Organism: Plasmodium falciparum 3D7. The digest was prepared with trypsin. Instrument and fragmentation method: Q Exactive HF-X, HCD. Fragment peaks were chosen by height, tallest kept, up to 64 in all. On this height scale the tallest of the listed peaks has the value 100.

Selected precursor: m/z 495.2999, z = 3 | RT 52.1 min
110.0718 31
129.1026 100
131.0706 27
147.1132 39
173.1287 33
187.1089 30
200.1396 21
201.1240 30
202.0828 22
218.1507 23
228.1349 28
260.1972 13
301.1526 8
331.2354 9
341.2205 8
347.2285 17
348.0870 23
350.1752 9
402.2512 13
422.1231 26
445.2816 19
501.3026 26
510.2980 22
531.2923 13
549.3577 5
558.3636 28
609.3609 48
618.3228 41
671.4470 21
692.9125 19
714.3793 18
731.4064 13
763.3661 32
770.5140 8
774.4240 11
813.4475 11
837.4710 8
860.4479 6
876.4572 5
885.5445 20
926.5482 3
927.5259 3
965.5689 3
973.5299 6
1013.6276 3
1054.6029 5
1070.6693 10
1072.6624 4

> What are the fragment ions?
129.1026 (y1-H2O); 147.1132 (y1); 187.1089 (b2); 200.1396 (y2-H2O); 201.1240 (y2-NH3); 218.1507 (y2); 301.1526 (b3); 331.2354 (y3); 341.2205 (IIN internal); 445.2816 (y4); 558.3636 (y5); 671.4470 (y6); 692.9125 (y13^2+); 714.3793 (b7); 770.5140 (y7); 813.4475 (b8); 885.5445 (y8); 926.5482 (b9); 1013.6276 (y9); 1070.6693 (y10)

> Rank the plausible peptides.
VSNLGKDVIINIAK
Estimated confidence: 99%
Probable co-eluting peptide: KTVTAM(ox)DIVYSLK (3+), giving 260.1972 (y2); 347.2285 (y3); 501.3026 (b5); 510.2980 (y4); 609.3609 (y5); 763.3661 (b7); 837.4710 (y7); 876.4572 (b8)